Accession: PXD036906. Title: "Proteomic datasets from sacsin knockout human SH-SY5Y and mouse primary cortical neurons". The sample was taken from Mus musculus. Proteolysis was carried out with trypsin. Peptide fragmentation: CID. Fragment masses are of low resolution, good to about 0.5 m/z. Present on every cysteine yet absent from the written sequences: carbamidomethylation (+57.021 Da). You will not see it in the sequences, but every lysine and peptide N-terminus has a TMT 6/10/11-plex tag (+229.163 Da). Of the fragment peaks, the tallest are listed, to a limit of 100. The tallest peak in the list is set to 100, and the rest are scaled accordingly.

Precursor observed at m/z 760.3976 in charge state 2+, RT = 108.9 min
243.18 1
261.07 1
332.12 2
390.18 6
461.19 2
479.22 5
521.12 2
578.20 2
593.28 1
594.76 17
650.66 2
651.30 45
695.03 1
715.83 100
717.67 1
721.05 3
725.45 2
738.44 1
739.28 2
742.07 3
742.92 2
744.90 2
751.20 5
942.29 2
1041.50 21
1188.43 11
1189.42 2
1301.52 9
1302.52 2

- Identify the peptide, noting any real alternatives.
  SIYSDFVFLEA - 99%

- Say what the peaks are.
  y3 332.12
y4-H2O 461.19
y4 479.22
b3 593.28
precursor-H2O^2 751.20
b6 942.29
b7 1041.50
b8 1188.43
b8+i 1189.42
b9 1301.52
b9+i 1302.52